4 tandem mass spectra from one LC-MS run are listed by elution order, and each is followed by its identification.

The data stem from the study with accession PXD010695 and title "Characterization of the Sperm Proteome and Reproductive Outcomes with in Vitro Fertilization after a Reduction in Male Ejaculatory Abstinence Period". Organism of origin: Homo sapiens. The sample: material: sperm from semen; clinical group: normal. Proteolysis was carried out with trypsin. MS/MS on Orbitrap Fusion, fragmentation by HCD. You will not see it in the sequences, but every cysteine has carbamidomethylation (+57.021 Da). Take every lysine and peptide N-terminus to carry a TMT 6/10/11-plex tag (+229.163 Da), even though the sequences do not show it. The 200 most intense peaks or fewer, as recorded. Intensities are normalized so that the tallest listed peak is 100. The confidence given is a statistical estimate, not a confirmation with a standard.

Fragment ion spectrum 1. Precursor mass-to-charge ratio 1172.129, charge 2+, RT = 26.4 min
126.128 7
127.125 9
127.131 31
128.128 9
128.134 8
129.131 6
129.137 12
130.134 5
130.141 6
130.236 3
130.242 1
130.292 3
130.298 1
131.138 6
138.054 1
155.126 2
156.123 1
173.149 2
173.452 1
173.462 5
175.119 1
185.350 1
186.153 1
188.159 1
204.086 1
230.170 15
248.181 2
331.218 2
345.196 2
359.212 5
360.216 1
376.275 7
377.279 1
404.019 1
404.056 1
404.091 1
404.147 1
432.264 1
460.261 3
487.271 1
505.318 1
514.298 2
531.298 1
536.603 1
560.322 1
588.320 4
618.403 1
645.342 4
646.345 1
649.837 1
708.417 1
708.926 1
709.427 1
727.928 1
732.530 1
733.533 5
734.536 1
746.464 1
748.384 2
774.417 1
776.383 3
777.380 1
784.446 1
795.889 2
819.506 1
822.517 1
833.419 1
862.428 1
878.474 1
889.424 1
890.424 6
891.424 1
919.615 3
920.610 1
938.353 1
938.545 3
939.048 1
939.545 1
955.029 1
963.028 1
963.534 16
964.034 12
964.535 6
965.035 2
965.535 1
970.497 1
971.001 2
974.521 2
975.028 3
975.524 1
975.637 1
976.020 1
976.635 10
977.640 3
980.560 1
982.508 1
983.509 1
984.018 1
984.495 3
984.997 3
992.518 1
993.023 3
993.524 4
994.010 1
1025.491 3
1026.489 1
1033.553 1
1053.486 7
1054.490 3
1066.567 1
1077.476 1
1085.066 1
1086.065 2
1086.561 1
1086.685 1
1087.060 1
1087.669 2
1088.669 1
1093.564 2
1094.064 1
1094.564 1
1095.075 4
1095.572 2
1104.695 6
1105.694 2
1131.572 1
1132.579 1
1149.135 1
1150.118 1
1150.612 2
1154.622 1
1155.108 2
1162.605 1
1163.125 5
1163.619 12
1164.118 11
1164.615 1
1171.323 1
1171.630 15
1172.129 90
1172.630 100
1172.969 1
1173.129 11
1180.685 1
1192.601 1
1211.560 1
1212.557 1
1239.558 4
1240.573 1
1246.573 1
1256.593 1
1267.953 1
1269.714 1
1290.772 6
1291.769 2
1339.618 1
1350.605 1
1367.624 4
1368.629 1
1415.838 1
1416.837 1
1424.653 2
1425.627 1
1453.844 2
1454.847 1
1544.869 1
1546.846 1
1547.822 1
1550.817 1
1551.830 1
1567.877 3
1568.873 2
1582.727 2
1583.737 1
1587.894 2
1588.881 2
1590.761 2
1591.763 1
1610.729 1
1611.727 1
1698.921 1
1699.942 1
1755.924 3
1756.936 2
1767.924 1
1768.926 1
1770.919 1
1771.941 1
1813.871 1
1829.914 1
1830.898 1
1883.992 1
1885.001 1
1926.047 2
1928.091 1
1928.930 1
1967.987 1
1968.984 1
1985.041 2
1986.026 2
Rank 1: ETQGMNYWQGWKK, almost certain
Mods: only the fixed ones | Cleavages seen: 12 of 12
Assigned peaks:
ion	m/z
parent++ iso1	1172.630
parent++	1172.129
reporter	127.131
tag ion	230.170
reporter	129.137
parent-NH3++	1163.619
parent++ iso2	1173.129
parent-NH3++ iso1	1164.118
y4	976.635
reporter	128.128
reporter	127.125
reporter	128.134
reporter	126.128
b7	1053.486
y1	376.275
reporter	131.138
y6	1290.772
reporter	130.141
b6	890.424
y5	1104.695
reporter	129.131
parent-H2O++	1163.125
reporter	130.134
y2	733.533
b1	359.212
b3	588.320
b9	1367.624
b4	645.342
b8	1239.558
y12++ iso1	993.524
b5	776.383
y4 iso1	977.640
a7	1025.491
b2	460.261
y8	1567.877
y12++	993.023
b12++	984.495
y10	1755.924
y3	919.615
b7 iso1	1054.490
b12++ iso1	984.997
y7	1453.844
y6 iso1	1291.769
a1	331.218
y12	1985.041
y5 iso1	1105.694
y5-NH3	1087.669
a11	1582.727
y10 iso1	1756.936
a5	748.384
y8 iso1	1568.873
b10	1424.653
b6 iso1	891.424
b11	1610.729
b9 iso1	1368.629
y9	1698.921
b12	1967.987
b12 iso1	1968.984
a6	862.428
a3	560.322
b11 iso1	1611.727
y7 iso1	1454.847
y8++	784.446
a2	432.264
y2 iso1	734.536
b5 iso1	777.380
y1 iso1	377.279
a7 iso1	1026.489
y11 iso1	1885.001
y10++	878.474
parent-NH3++ iso2	1164.615
y5-NH3 iso1	1088.669
a11 iso1	1583.737
b9-NH3	1350.605
b1 iso1	360.216
b4 iso1	646.345
y11	1883.992

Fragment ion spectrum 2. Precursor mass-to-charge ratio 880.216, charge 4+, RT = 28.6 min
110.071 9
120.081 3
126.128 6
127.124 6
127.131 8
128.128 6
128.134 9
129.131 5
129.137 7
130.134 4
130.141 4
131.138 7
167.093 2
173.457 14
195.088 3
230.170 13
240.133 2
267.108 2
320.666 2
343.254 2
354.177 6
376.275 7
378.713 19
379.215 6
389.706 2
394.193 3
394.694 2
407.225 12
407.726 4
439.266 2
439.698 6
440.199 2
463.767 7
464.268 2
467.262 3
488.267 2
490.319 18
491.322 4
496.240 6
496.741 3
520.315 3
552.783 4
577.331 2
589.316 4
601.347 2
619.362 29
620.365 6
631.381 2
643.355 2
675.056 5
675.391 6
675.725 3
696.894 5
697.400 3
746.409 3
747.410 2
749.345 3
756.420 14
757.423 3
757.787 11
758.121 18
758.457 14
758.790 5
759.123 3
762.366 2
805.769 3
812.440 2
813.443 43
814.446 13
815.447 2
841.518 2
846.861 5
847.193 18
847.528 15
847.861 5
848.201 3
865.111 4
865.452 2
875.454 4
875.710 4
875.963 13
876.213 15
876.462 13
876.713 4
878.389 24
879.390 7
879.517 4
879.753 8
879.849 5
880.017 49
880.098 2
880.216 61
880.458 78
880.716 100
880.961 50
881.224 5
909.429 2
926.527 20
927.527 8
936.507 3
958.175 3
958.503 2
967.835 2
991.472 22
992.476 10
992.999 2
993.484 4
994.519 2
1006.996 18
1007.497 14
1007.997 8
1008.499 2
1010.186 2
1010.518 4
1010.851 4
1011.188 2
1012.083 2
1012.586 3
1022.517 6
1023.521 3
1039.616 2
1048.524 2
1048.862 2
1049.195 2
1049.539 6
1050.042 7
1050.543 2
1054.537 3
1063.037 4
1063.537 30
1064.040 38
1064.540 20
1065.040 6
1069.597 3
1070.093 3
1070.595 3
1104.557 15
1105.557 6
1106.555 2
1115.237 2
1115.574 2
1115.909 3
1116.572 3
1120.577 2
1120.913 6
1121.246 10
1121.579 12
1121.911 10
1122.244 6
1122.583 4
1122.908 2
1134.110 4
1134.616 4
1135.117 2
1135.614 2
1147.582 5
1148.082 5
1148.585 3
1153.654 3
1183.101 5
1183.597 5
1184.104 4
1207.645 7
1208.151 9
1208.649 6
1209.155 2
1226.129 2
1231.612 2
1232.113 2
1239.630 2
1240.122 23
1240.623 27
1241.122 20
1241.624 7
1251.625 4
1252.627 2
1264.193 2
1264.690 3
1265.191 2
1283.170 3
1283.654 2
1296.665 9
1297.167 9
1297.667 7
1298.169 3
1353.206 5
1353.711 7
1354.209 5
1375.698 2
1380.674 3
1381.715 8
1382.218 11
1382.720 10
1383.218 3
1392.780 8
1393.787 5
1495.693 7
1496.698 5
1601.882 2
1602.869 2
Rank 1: GSNTCELIFEDCKIPAANILGHENK, almost certain
Mods: only the fixed ones | Cleavages seen: 20 of 24
Assigned peaks:
ion	m/z
parent++++	880.216
y5	813.443
b14++ iso1	1064.040
b14++	1063.537
y3	619.362
b18++ iso1	1240.623
b6	878.389
b18++	1240.122
b7	991.472
y6	926.527
b18++ iso2	1241.122
b14++ iso2	1064.540
y4++	378.713
b13++	1006.996
y2	490.319
parent-NH3++++ iso1	876.213
b8	1104.557
y4	756.420
b13++ iso1	1007.497
parent-NH3++++ iso2	876.462
parent-NH3++++	875.963
y5 iso1	814.446
tag ion	230.170
y5++	407.225
b21++ iso1	1382.218
b7 iso1	992.476
b21++ iso2	1382.720
b19++ iso1	1297.167
y17++ iso1	1208.151
reporter	128.134
H immonium	110.071
b19++	1296.665
y11	1392.780
b13++ iso2	1007.997
b21++	1381.715
reporter	127.131
y6 iso1	927.527
y17++	1207.645
b20++ iso1	1353.711
b19++ iso2	1297.667
b18++ iso3	1241.624
y6++	463.767
b6 iso1	879.390
reporter	129.137
reporter	131.138
y1	376.275
b11	1495.693
b8 iso1	1105.557
internal PAAN	354.177
reporter	127.124
y4++ iso1	379.215
y14+++ iso1	675.391
reporter	126.128
b14++ iso3	1065.040
y17++ iso2	1208.649
reporter	128.128
y3 iso1	620.365
b17++	1183.101
b20++ iso2	1354.209
b16++	1147.582
reporter	129.131
b17++ iso1	1183.597
y14+++	675.056
y11 iso1	1393.787
b11 iso1	1496.698
b20++	1353.206
b16++ iso1	1148.082
y11++	696.894
y16++	1134.110
reporter	130.134
y16++ iso1	1134.616
b7 iso2	993.484
reporter	130.141
b23+++ iso1	1010.518
b4	589.316
b23+++ iso2	1010.851
parent-H2O++++	875.710
y2 iso1	491.322
parent-NH3++++ iso3	876.713
b17++ iso2	1184.104
b9	1251.625
y5++ iso1	407.726
b14-H2O++	1054.537
internal DCKI	746.409
y14++ iso1	1012.586
internal PAANI	467.262
y11++ iso1	697.400
b21++ iso3	1383.218
y4 iso1	757.423
y15++ iso1	1070.093
y14+++ iso2	675.725
b10	1380.674
y15++	1069.597
F immonium	120.081
b16++ iso2	1148.585
y8	1153.654
b19++ iso3	1298.169
y18++ iso1	1264.690
internal GH	195.088
b5	749.345
y15++ iso2	1070.595
b13++ iso3	1008.499
y18++	1264.193
b23+++	1010.186
internal PAA	240.133
b3	488.267
y5 iso2	815.447
y7	1039.616
y16++ iso3	1135.614
y8++	577.331
internal GH-CO	167.093
b9 iso1	1252.627
b8 iso2	1106.555
y14++	1012.083
y3-H2O	601.347
y16++ iso2	1135.117
b23+++ iso3	1011.188
b18-NH3++	1231.612
internal CKI	631.381
y18++ iso2	1265.191
b18-NH3++ iso1	1232.113
internal DCKI iso1	747.410
internal HE	267.108
y6++ iso1	464.268
y17++ iso3	1209.155
internal EDCK	762.366

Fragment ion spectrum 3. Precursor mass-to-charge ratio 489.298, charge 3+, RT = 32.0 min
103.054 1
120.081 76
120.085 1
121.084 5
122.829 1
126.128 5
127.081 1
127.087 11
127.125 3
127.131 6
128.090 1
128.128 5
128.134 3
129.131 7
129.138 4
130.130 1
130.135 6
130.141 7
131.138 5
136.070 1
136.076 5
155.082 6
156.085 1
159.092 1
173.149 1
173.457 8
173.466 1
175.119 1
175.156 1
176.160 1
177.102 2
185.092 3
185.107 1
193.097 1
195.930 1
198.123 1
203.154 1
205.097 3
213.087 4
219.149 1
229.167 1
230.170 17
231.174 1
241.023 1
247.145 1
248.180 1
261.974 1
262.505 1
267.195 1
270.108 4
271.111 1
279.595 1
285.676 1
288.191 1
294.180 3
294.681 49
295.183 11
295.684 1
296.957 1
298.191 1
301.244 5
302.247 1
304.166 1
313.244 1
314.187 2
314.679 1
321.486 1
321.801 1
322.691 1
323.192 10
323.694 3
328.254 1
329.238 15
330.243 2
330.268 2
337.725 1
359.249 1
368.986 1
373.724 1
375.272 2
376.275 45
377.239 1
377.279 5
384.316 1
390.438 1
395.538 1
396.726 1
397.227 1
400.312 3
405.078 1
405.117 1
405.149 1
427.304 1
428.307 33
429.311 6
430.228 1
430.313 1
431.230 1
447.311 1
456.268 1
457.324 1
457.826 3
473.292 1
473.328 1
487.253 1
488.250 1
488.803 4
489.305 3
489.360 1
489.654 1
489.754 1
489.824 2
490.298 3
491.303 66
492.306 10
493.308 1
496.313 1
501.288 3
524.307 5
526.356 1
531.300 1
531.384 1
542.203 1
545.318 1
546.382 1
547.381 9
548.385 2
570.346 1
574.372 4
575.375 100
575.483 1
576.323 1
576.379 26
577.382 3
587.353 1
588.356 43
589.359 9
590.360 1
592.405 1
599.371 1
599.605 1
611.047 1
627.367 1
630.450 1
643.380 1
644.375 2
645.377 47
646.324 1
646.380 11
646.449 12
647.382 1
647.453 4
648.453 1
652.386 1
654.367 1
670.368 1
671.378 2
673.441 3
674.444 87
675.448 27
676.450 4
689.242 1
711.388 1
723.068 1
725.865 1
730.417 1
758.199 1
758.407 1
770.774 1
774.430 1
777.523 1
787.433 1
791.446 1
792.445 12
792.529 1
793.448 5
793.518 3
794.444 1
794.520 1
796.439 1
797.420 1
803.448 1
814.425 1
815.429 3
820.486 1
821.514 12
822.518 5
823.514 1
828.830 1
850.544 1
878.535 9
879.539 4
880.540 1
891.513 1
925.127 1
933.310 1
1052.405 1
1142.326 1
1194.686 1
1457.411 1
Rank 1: VVFVFGPDK, almost certain
Mods: only the fixed ones | Cleavages seen: 8 of 8
Assigned peaks:
ion	m/z
b3	575.375
b4	674.444
F immonium	120.081
y2	491.303
y3++	294.681
y4	645.377
y1	376.275
y3	588.356
b2	428.307
b4 iso1	675.448
b3 iso1	576.379
tag ion	230.170
b1	329.238
y5	792.445
b5	821.514
a4	646.449
y4 iso1	646.380
y3++ iso1	295.183
internal GP-CO	127.087
y2 iso1	492.306
y4++	323.192
y3 iso1	589.359
a3	547.381
b6	878.535
reporter	130.141
reporter	129.131
reporter	130.135
b2 iso1	429.311
reporter	127.131
internal GP	155.082
y1 iso1	377.279
reporter	128.128
reporter	126.128
a1	301.244
b5 iso1	822.518
F immonium iso1	121.084
reporter	131.138
y5 iso1	793.448
internal PD	213.087
b6 iso1	879.539
internal GPD	270.108
b4 iso2	676.450
a4 iso1	647.453
reporter	129.138
b3 iso2	577.382
reporter	128.134
a5	793.518
internal PD-CO	185.092
internal FG	205.097
a2	400.312
reporter	127.125
y4++ iso1	323.694
internal FG-CO	177.102
a3 iso1	548.385
y4-H2O++	314.187
b1 iso1	330.243
internal VF-CO	219.149
y3-H2O++	285.676
y4-H2O	627.367
y2-H2O	473.292
b5 iso2	823.514
y4 iso2	647.382
y3 iso2	590.360
y2 iso2	493.308
y4-NH3++	314.679
a5 iso1	794.520
b6 iso2	880.540
y5++	396.726
tag ion iso1	231.174
y3++ iso2	295.684
y5-H2O	774.430
y1-NH3	359.249
a1 iso1	302.247
internal VF	247.145
y5++ iso1	397.227
b2 iso2	430.313
a4 iso2	648.453
y5 iso2	794.444
internal VFG	304.166
internal GP-CO iso1	128.090
y3-H2O	570.346
y6	891.513
internal GPD iso1	271.111
reporter	130.130
internal GP iso1	156.085
a6	850.544
Probable second peptide in the scan: FFFSGYDK [z=3] - b2 524.307, y3 654.367, b3 671.378, y4 711.388, b4 758.407, b5 815.429

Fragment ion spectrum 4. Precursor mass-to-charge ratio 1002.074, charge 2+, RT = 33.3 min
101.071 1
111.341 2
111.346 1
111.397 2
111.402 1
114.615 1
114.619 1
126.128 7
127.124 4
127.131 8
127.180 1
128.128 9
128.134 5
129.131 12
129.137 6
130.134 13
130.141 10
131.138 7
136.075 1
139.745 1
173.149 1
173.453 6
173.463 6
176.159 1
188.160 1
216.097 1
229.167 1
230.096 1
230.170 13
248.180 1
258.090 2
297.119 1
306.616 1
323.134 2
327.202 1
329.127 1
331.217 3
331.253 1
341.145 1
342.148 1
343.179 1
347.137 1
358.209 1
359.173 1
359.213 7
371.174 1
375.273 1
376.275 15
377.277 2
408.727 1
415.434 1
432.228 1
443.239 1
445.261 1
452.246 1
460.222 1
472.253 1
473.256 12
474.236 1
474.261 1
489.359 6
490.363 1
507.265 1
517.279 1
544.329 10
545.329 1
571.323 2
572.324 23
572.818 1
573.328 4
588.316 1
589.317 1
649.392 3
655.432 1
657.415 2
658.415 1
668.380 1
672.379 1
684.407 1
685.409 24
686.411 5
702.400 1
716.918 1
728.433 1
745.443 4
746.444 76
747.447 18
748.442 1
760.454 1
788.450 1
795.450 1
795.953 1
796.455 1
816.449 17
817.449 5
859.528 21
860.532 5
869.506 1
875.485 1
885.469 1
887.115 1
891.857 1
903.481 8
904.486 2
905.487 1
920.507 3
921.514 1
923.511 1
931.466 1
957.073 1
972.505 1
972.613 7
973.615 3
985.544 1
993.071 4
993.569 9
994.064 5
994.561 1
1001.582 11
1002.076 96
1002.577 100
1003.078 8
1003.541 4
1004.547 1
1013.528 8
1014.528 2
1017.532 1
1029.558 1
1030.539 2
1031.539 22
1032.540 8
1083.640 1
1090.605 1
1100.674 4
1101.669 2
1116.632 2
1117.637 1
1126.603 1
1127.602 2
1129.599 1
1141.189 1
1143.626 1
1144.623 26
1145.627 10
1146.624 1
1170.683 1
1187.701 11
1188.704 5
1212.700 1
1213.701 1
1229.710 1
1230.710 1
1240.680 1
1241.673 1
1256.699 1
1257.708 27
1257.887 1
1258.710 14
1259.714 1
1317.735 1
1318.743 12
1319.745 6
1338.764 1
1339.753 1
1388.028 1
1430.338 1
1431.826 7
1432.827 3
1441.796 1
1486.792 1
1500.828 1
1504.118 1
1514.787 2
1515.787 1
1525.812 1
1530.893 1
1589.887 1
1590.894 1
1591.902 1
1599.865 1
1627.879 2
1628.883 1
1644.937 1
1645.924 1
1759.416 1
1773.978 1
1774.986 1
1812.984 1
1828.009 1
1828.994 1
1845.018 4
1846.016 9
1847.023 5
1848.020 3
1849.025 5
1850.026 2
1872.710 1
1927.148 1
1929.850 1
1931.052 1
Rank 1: ENVIMSQILPCIK, almost certain
Mods: only the fixed ones | Cleavages seen: 12 of 12
Assigned peaks:
ion	m/z
parent++ iso1	1002.577
parent++	1002.076
y4	746.444
b9	1257.708
b8	1144.623
b4	685.409
b3	572.324
b7	1031.539
y5	859.528
y4 iso1	747.447
b5	816.449
y1	376.275
b9 iso1	1258.710
reporter	130.134
tag ion	230.170
reporter	129.131
b2	473.256
y9	1318.743
y8	1187.701
reporter	130.141
a3	544.329
b8 iso1	1145.627
reporter	128.128
parent-NH3++	993.569
reporter	127.131
b6	903.481
parent++ iso2	1003.078
b7 iso1	1032.540
b7-H2O	1013.528
y6	972.613
b1	359.213
reporter	131.138
reporter	126.128
y10	1431.826
reporter	129.137
y2	489.359
y9 iso1	1319.745
b4 iso1	686.411
y5 iso1	860.532
parent-NH3++ iso1	994.064
reporter	128.134
b5 iso1	817.449
y8 iso1	1188.704
reporter	127.124
parent-H2O++	993.071
y7	1100.674
b3 iso1	573.328
a7	1003.541
y10 iso1	1432.827
y6 iso1	973.615
a1	331.217
y3	649.392
b7-H2O iso1	1014.528
a4	657.415
a8	1116.632
b11	1514.787
b6 iso1	904.486
y1 iso1	377.277
internal PC	258.090
b8-NH3	1127.602
b12	1627.879
y7 iso1	1101.669
internal LPC	371.174
a7 iso1	1004.547
y12	1644.937
a2	445.261
b6-H2O	885.469
b12 iso1	1628.883
a9	1229.710
a3 iso1	545.329
y11	1530.893
b9-NH3	1240.680
internal SQ	216.097
b9 iso2	1259.714
internal NVI	327.202
y7-NH3	1083.640
internal IMSQ	460.222
a6	875.485
parent-NH3++ iso2	994.561
a4 iso1	658.415
a5	788.450
b2 iso1	474.261
y2 iso1	490.363
b11 iso1	1515.787
b9-NH3 iso1	1241.673
a11	1486.792
a9 iso1	1230.710
Q immonium	101.071
a8 iso1	1117.637
y8-NH3	1170.683
internal MSQ	347.137
b8-H2O	1126.603
b8 iso2	1146.624
y4-H2O	728.433
b4-NH3	668.380
b6 iso2	905.487
internal PC-CO	230.096
internal MSQ-H2O	329.127